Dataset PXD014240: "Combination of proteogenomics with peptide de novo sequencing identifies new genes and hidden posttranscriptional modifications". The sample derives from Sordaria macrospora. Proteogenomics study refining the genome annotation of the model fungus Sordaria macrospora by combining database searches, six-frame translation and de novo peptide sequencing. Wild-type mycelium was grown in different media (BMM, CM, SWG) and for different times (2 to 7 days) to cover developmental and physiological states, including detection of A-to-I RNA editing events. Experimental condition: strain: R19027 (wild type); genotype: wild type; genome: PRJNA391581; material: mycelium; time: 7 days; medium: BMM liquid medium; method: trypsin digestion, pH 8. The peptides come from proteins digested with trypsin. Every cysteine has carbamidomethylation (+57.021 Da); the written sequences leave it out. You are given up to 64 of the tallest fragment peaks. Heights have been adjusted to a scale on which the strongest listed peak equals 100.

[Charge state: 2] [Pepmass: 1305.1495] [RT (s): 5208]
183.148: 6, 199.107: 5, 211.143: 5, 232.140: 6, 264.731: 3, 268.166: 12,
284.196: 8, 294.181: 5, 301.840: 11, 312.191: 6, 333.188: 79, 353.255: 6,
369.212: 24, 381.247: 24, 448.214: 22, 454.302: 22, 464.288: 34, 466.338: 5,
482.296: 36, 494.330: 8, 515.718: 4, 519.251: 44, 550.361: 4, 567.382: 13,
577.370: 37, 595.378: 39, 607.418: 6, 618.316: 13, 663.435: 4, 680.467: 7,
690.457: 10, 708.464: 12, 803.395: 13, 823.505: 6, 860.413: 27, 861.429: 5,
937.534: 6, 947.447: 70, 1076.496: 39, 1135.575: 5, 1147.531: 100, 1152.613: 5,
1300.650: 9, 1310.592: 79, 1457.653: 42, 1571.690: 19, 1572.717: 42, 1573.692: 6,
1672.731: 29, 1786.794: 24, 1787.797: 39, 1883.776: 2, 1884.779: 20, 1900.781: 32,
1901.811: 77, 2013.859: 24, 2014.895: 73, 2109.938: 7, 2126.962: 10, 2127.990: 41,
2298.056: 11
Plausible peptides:
1. TPLGLLLDNTNFYAESGGQVADTGR (prob. 0.99)
Modified residues: none | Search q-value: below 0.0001 | Source protein: Alanine--tRNA ligase (ALA1, A0A8S8ZG11) | Location: 664-688 | Protein's organism: Sordaria macrospora | Observed mass: 2608.284 Da | Residues whose order the peaks leave open: T1-P2, G18-Q19, G24-R25
Matched peaks: 183.148: internal-PL-CO; 199.107: b_2; 211.143: internal-PL; 232.140: y_2; 268.166: internal-PLG; 284.196: a_3; 294.181: b_3-H2O; 312.191: b_3; 333.188: y_3; 369.212: b_4; 381.247: internal-PLGL; 448.214: y_4; 454.302: a_5; 464.288: b_5-H2O; 482.296: b_5; 494.330: internal-PLGLL; 519.251: y_5; 567.382: a_6; 577.370: b_6-H2O; 595.378: b_6; 607.418: internal-PLGLLL; 618.316: y_6; 680.467: a_7; 690.457: b_7-H2O; 708.464: b_7; 803.395: y_8; 860.413: y_9; 937.534: b_9; 947.447: y_10; 1076.496: y_11; 1147.531: y_12; 1152.613: b_11; 1310.592: y_13; 1457.653: y_14; 1571.690: y_15; 1672.731: y_16; 1786.794: y_17; 1787.797: y_17 M+1; 1884.779: y_18-NH3; 1901.811: y_18; 2014.895: y_19; 2127.990: y_20; 2298.056: y_22